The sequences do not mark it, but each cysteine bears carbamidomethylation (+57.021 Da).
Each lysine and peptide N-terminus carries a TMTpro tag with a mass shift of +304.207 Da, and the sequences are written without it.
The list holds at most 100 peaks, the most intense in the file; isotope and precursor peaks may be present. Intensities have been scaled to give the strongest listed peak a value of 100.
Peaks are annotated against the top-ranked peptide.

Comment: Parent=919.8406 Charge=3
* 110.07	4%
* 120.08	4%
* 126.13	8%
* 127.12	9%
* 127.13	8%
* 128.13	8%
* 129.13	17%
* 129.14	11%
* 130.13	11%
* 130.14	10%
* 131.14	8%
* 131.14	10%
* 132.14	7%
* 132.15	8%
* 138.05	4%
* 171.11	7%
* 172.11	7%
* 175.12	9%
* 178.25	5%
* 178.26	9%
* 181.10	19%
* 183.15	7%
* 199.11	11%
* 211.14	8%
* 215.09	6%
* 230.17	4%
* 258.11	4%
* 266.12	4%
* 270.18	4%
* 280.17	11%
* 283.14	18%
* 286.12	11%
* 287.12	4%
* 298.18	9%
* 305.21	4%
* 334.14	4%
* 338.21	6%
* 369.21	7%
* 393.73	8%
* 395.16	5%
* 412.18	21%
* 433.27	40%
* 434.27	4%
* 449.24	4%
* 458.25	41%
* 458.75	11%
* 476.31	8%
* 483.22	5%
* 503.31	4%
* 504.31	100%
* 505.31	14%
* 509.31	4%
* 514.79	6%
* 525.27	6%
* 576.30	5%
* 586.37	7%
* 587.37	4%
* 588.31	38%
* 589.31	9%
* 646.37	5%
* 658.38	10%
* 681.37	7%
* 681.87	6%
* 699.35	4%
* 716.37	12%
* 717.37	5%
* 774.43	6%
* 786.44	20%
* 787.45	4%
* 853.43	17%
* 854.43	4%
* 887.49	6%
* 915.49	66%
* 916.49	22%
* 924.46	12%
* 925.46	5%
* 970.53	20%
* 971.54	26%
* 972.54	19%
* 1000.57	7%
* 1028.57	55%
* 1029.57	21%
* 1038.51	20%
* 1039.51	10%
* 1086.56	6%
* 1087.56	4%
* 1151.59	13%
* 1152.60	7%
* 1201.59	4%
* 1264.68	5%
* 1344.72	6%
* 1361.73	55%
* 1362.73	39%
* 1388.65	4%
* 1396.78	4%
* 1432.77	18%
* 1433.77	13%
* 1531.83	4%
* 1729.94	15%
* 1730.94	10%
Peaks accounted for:
y1 +R 175.12
y5 588.31
y6 +Q 716.37
y7 +H 853.43
y8 +A 924.46
y9 +N 1038.51
y10 +L 1151.59
y10++ 576.30
y11 +I 1264.68
y12 +P 1361.73
y12++ 681.37
y13 +A 1432.77
y14 +V 1531.83
y16 +PT 1729.94
b1 +Q 433.27
b2 +A 504.31
b4 +PG 658.38
b5 +Q 786.44
b6 +E 915.49
b7 +L 1028.57
b11 1396.78
y6-NH3 699.35
a2 476.31
a6 887.49
a7 1000.57
int(VA) 171.11
int(PT-H2O) 181.10
int(LP-CO) 183.15
int(PT) 199.11
int(LP) 211.14
int(QE) 258.11
int(HQ) 266.12
int(PTV-H2O) 280.17
int(PGQ) 283.14
int(PTV) 298.18
int(PTVA) 369.21
int(PGQE) 412.18
int(PILNA) 509.31
int(PGQEL) 525.27
int(PILNAH) 646.37
immonium H 110.07
cleaved tag 305.21
tag reporter 126.13
tag reporter 127.12
tag reporter 127.13
tag reporter 128.13
tag reporter 129.13
tag reporter 129.14
tag reporter 130.13
tag reporter 130.14
tag reporter 131.14
tag reporter 131.14
tag reporter 132.14
tag reporter 132.15
b1 iso1 434.27
b2 iso1 505.31
y5 iso1 589.31
y12++ iso1 681.87
y6 iso1 717.37
b5 iso1 787.45
y7 iso1 854.43
b6 iso1 916.49
y8 iso1 925.46
b7 iso1 1029.57
y9 iso1 1039.51
y10 iso1 1152.60
y12 iso1 1362.73
y13 iso1 1433.77
y16 iso1 1730.94
Top hit: QAPGQELPTVAPILNAHQPSTQR
Estimated probability: 99%
Runners-up: none
Modified residues: only the fixed ones
Error: +3.8 ppm
Share of listed intensity explained: 79%
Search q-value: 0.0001
Protein: Integrin alpha-7 (Itga7, Q61738)
Position in protein: 649-671
Species: Mus musculus
Measured neutral mass: 2756.500 Da

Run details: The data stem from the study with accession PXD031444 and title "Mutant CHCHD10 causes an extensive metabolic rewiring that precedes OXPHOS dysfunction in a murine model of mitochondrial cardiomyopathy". Derived from Mus musculus. Sample conditions: material: heart. Digestion of the proteins employed trypsin. Which instrument and fragmentation? Orbitrap Fusion Lumos and HCD.